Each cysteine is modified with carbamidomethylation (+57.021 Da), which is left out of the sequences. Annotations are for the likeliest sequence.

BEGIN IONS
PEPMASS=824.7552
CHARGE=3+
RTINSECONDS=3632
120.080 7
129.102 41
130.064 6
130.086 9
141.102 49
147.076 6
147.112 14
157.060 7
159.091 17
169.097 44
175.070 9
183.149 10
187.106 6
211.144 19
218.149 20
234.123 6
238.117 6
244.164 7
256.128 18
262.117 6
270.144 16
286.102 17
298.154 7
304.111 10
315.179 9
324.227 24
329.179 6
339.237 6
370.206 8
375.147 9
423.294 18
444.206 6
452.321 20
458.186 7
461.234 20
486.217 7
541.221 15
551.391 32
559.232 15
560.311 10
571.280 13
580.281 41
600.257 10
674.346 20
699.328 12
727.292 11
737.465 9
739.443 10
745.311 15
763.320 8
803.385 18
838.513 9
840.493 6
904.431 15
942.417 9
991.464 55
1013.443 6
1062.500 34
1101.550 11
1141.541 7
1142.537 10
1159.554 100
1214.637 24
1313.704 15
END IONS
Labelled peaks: {"147.112": "y1", "218.149": "y2", "461.234": "y4", "674.346": "y6", "803.385": "y7", "904.431": "y8", "991.464": "y9", "1062.500": "y10", "1159.554": "y11", "580.281": "y11(2+)", "175.070": "b2", "304.111": "b3", "375.147": "b4", "763.320": "b7", "1101.550": "b10", "1214.637": "b11", "1313.704": "b12", "129.102": "y1-H2O", "130.086": "y1-NH3", "329.179": "y3-H2O", "444.206": "y4-NH3", "1141.541": "y11-H2O", "1142.537": "y11-NH3", "571.280": "y11-H2O(2+)", "157.060": "b2-H2O", "286.102": "b3-H2O", "458.186": "b5-H2O", "559.232": "b6-H2O", "745.311": "b7-H2O", "147.076": "a2", "141.102": "internal PA-CO", "169.097": "internal PA", "183.149": "internal PL-CO", "211.144": "internal PL", "238.117": "internal PAS-H2O", "256.128": "internal PAS", "315.179": "internal WK", "324.227": "internal PLL", "339.237": "internal KPL", "423.294": "internal PLLV", "452.321": "internal KPLL", "486.217": "internal PASTE", "600.257": "internal PASTEN", "159.091": "imm(W)"}
Assignment: SSEATTWKPLLVPASTENVNEAK (confidence 99%)
Calculated monoisotopic mass: 2471.2544 Da
Explained intensity: 81%
Taxon: Bos taurus
Neutral mass: 2471.244 Da
Termini: one end was not made by the enzyme

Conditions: Sample organism: Mus musculus. Conditions of this sample: material: male germ cells; fraction: fraction 3. Protease used: trypsin. Fragmentation: HCD; instrument: Q Exactive HF.